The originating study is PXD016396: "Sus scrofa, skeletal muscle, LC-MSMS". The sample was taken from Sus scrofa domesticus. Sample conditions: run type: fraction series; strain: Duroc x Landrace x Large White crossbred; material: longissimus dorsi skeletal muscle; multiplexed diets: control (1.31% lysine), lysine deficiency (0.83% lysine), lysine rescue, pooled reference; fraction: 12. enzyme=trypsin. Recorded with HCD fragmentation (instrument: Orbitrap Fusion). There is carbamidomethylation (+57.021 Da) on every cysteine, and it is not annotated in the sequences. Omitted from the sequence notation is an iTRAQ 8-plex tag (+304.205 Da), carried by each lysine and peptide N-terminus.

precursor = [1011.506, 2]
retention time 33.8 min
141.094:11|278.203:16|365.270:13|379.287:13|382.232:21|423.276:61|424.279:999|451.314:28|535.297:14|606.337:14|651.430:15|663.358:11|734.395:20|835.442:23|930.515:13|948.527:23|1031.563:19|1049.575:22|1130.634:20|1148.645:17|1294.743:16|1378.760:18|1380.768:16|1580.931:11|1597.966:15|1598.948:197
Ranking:
#1 LHQVSPADSGEYVCR (0.60)
#2 another sequence or form (0.40)
Precursor neutral mass: 2020.997 Da
Labelled peaks: b13-H2O++ at 835.442